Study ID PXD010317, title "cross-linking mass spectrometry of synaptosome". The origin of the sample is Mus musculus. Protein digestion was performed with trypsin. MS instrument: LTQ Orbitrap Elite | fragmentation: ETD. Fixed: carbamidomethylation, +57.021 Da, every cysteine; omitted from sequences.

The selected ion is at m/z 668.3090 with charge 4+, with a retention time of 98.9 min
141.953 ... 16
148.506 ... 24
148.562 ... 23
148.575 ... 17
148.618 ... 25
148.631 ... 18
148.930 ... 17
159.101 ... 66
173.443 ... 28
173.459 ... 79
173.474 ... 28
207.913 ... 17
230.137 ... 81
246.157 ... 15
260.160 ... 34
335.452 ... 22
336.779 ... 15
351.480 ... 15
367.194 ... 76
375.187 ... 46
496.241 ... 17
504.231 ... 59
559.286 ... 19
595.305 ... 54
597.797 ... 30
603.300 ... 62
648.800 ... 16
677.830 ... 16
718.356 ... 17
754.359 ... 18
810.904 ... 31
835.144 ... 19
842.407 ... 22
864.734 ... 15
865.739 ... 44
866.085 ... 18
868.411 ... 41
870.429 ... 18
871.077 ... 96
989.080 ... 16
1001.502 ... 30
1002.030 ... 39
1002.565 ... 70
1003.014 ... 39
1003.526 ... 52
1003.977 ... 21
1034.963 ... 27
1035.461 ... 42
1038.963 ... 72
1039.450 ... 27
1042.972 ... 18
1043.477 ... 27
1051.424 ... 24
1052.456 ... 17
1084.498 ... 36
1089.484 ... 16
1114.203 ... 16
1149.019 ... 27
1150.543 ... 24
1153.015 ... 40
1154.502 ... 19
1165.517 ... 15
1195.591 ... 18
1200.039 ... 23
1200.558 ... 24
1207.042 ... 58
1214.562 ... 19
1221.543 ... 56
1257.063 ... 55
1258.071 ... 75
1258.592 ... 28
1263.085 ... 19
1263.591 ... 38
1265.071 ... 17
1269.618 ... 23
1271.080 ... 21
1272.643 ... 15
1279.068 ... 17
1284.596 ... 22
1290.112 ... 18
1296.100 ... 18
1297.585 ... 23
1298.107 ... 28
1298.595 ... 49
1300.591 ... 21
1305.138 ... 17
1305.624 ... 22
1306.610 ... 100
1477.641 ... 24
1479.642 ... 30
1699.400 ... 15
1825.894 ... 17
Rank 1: ELDEVDMSDLSPEEQWRVEHAR (confidence 0.99)
Modified residues: none; Theoretical neutral mass: 2669.2028 Da; Mass error: +1.5 ppm; Explained intensity: 38%; Protein match: E3 ubiquitin ligase Rnf121 (Rnf121, Q8R1Z9); Neutral mass: 2669.207 Da
Annotation: y2 246.157; z1 159.101; z2 230.137; z3 367.194; z4 496.241; z5 595.305; z9²⁺ 597.797; z12²⁺ 754.359; z13²⁺ 810.904; z14²⁺ 868.411; z17²⁺ 1034.963; z18²⁺ 1084.498; z19²⁺ 1149.019; z21²⁺ 1263.085; c2 260.160; c3 375.187; c4 504.231; c5 603.300; c9 1051.424; c13 1477.641; c17²⁺ 1038.963; c19²⁺ 1153.015; c20²⁺ 1221.543; c21²⁺ 1257.063; z9+H 1195.591; z17²⁺ M+1 1035.461; z21²⁺ M+1 1263.591